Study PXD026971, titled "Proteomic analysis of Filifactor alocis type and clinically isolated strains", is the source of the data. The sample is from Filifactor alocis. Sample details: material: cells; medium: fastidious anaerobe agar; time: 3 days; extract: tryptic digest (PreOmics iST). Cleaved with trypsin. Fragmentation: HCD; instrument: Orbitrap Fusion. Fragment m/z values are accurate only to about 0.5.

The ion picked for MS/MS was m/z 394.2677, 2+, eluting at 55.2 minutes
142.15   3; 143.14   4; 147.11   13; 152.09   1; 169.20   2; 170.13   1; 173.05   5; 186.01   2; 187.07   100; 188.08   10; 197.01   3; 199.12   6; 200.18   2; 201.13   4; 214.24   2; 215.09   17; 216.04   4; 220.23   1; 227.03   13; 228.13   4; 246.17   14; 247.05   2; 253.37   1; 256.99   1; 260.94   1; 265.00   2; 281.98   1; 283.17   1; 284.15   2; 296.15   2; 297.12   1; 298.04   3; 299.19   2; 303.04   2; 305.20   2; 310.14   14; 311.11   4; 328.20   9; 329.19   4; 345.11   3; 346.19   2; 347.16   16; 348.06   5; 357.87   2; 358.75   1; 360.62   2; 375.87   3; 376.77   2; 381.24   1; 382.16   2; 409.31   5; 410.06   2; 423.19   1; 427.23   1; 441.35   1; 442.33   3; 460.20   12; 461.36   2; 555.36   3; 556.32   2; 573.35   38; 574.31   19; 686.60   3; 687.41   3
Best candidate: TLLLTVK - 0.99
Mods: none
Share of listed intensity explained: 66%
From protein: Proline--tRNA ligase (proS, D6GST7)
Location: 303-309
Protein's organism: Filifactor alocis
Annotation: 147.11 y1, 187.07 a2, 197.01 b2-H2O, 215.09 b2, 246.17 y2, 310.14 b3-H2O, 328.20 b3, 347.16 y3, 442.33 y4-H2O, 460.20 y4, 461.36 y4 M+1, 555.36 y5-H2O, 573.35 y5, 574.31 y5 M+1, 686.60 y6